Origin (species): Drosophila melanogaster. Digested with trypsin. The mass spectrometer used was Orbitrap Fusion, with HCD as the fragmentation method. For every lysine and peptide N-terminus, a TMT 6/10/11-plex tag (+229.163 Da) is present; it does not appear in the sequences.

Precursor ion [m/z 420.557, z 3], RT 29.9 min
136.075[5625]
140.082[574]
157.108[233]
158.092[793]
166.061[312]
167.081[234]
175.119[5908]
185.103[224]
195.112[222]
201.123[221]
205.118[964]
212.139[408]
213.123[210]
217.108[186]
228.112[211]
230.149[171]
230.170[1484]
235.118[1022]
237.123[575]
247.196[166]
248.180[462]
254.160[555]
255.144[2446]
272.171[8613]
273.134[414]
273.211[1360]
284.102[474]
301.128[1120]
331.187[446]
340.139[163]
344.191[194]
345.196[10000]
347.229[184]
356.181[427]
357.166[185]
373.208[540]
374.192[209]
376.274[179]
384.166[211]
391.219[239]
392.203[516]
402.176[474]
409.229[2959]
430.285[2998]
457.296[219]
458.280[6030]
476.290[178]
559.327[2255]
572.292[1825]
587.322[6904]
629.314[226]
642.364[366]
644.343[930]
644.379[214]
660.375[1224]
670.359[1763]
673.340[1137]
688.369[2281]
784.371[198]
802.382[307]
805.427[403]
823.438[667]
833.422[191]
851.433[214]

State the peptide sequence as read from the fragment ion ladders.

The precursor m/z of 420.557 at charge 3+ translates to a neutral mass of 1258.649 Da.

y series, read from the C-terminus, beginning at water plus a proton (19.018):
y1 175.119: +156.101 = R
y2 272.171: +97.052 = P
y3 409.229: +137.058 = H
y4 572.292: +163.063 = Y
y5 673.340: +101.048 = T
y6 802.382: +129.042 = E
Intact peptide (MH+) less the final y ion: 457.27 = tentatively D + L/I, or E + V, or M + P, after taking off the terminal +229.16, order unknown

Take a proton (1.007) as the start and read the b series from the N-terminus:
b1 345.196: +344.189 = D with the terminal +229.16
b2 458.280: +113.084 = L/I
b3 587.322: +129.042 = E
b4 688.369: +101.047 = T
b5 851.433: +163.064 = Y
Last b ion to whole peptide (MH+, less water): 390.21 = an unassigned stretch

matched_peptide = DLETYHPR; calculated_mass = 1258.651 Da. The ladders do not distinguish L from I.

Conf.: very strong, 99%
Peak annotations:
imm(Y)	136.075
y1-H2O	157.108
y1-NH3	158.092
y1	175.119
y3^2	205.118
intact tag	230.170
int HP	235.118
y2-H2O	254.160
y2-NH3	255.144
y2	272.171
int YH-CO	273.134
int YH	301.128
b1	345.196
int TYH-H2O	384.166
y3-H2O	391.219
y3-NH3	392.203
int TYH	402.176
y3	409.229
a2	430.285
b2	458.280
a3	559.327
y4	572.292
b3	587.322
a4	660.375
b4-H2O	670.359
y5	673.340
b4	688.369
y6-H2O	784.371
y6	802.382
a5	823.438
b5-H2O	833.422
b5	851.433